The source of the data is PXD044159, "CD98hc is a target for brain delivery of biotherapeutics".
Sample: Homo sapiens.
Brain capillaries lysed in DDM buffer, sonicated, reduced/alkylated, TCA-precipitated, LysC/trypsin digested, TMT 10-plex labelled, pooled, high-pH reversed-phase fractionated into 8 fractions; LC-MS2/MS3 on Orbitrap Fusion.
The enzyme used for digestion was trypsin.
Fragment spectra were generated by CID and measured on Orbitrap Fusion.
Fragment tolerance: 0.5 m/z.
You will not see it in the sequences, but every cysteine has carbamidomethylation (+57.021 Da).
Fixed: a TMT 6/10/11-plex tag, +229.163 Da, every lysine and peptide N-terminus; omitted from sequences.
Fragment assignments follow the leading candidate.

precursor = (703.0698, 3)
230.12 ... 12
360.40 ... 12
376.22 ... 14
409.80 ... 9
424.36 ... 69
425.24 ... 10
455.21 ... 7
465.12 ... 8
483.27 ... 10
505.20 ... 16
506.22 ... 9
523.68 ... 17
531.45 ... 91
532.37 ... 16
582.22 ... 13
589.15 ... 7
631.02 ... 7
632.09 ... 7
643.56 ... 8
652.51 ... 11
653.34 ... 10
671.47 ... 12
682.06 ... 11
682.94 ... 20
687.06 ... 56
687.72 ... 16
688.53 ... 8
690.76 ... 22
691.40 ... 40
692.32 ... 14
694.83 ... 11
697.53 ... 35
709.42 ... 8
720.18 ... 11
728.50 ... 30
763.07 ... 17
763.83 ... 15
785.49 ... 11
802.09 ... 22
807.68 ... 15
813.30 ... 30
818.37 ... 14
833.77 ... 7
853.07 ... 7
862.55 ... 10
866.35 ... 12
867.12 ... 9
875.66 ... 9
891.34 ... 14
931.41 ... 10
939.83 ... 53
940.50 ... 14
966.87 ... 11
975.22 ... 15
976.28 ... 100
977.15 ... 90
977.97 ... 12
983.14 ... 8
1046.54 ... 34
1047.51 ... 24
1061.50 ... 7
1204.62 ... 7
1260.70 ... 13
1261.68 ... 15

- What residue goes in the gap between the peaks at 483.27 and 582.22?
  A difference of 98.95 is observed; it matches valine (V), residue mass 99.07.

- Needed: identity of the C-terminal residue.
  K, that is, lysine.

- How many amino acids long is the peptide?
  15 residues.

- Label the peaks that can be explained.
  376.22	y1
505.20	y2
691.40	y4
424.36	y5^2
1061.50	y7
531.45	y7^2
589.15	y8^2
694.83	y10^2
813.30	y12^2
862.55	y13^2
891.34	y14^2
483.27	b3
582.22	b4
360.40	b5^2
818.37	b6
409.80	b6^2
931.41	b7
1046.54	b8
523.68	b8^2
1260.70	b10
631.02	b10^2
802.09	b13^2
866.35	b14^2
465.12	b3-H2O
728.50	b12-H2O^2
455.21	a3
692.32	y4 M+1
1047.51	b8 M+1

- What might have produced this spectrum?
  PGVVHVIDVDRGEEK (very strong, 99%)

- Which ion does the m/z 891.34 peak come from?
  What appears at m/z 891.34 is y14^2, namely the last 14 residues (GVVHVIDVDRGEEK), charge 2+.

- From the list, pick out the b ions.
  b3, b4, b5, b6, b7, b8, b10, b13 and b14.

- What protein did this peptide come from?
  Aquaporin-4 (AQP4, P55087), residues 296 to 310.